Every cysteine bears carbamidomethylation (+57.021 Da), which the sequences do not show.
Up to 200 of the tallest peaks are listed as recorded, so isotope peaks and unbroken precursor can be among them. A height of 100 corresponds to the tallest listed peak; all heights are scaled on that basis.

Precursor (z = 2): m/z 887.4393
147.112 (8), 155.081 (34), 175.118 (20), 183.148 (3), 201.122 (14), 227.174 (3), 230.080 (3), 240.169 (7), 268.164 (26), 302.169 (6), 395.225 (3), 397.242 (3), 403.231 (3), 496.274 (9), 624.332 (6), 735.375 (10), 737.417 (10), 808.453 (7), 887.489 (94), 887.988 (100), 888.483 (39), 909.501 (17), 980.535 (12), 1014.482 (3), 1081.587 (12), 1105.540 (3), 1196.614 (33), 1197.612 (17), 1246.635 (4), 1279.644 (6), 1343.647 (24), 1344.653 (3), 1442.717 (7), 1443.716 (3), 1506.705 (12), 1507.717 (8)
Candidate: GPIYM(ox)DTATALQTTFK (confident, 99%)
Modifications: oxidation on M5
Molecular formula: C79H124N18O26S
Monoisotopic mass: 1772.8655 Da
Share of listed intensity explained: 46%
Bond coverage: 13 of 15
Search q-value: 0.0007
Order not fixed by the main ion series: G1-P2, T14-F15
Ions assigned: 147.112 is y1 | 155.081 is b2 | 240.169 is a3 | 268.164 is b3 | 395.225 is y3 | 496.274 is y4 | 624.332 is y5 | 737.417 is y6 | 808.453 is y7 | 909.501 is y8 | 980.535 is y9 | 1081.587 is y10 | 1196.614 is y11 | 1197.612 is y11 isotope | 1279.644 is y12-CH4SO | 1343.647 is y12 | 1344.653 is y12 isotope | 1442.717 is y13-CH4SO | 1443.716 is y13-CH4SO isotope | 1506.705 is y13 | 1507.717 is y13 isotope

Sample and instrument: Proteolytic enzyme: trypsin. Measured on Q Exactive HF.